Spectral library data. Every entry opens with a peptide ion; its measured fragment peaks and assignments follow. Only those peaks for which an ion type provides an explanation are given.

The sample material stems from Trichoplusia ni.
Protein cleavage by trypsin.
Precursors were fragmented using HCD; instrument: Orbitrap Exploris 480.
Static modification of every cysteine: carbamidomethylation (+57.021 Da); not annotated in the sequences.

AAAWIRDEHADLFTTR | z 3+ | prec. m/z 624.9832
143.0826 69 b2
159.0926 42 imm W
175.1204 24 y1
214.1214 12 b3
249.1001 7 int. EH-H2O
258.1251 8 int. AW
267.1110 10 int. EH
377.2170 19 y3
400.2026 14 b4
480.7531 25 y8++
524.2861 44 y4
525.7631 27 b9++
536.2695 11 y9-H2O++
561.2813 22 b10++
577.6306 17 y14+++
577.9631 21 y14+++ iso1
601.3068 10 y15+++
601.6435 21 y15+++ iso1
618.7957 42 b11++
637.3707 95 y5
672.3245 11 y11-NH3++
680.8392 17 y11++
728.8710 10 y12-NH3++
737.3812 41 y12++
752.3975 83 y6
784.4182 58 b7
823.4374 100 y7
830.4191 57 y13++
830.9214 68 y13++ iso1
857.4268 9 y14-NH3++
865.9385 91 y14++
885.4646 18 a8
901.4592 11 y15++
901.9623 22 y15++ iso1
913.4578 62 b8
Confidence in the match: high